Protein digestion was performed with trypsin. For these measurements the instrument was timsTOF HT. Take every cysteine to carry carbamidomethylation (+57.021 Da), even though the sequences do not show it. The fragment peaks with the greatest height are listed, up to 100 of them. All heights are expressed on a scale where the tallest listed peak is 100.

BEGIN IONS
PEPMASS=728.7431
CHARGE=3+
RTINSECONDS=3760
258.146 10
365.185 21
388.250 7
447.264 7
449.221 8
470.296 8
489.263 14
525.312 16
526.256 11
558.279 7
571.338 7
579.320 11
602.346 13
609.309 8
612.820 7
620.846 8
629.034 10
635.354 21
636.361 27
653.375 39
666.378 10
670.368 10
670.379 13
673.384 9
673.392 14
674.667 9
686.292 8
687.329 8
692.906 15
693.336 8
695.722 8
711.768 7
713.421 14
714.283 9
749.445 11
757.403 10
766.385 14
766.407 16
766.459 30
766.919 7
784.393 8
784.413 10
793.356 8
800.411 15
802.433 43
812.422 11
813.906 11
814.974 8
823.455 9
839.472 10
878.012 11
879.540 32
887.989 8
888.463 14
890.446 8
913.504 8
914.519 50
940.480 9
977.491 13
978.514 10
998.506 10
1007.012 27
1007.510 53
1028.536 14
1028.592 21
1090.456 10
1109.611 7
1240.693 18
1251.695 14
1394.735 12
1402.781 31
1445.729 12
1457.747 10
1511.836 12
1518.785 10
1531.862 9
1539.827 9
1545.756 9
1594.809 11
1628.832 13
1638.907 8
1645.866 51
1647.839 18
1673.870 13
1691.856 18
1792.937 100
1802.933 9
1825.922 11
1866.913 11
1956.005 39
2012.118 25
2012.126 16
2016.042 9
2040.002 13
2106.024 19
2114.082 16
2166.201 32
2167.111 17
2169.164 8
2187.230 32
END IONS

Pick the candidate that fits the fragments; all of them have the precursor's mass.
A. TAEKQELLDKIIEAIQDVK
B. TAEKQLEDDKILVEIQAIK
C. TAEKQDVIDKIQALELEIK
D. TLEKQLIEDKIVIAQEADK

Option: A; peptide: TAEKQELLDKIIEAIQDVK. Matched b and y ions per candidate: 17 for A, 5 for B, 3 for C and 1 for D.

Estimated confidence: 99%
Marked peaks:
y7	802.433
y11²⁺	636.361
b11²⁺	635.354
y9	1028.592
y17	2012.126
y12²⁺	692.906
b7	800.411
y4	489.263
b11-H2O	1251.695
y6	673.392
b9	1028.536
y5	602.346
b13	1511.836
y13²⁺	749.445
y15²⁺	878.012
y7-H2O	784.413
b15-H2O²⁺	839.472
b6	687.329
b8	913.504
b5	558.279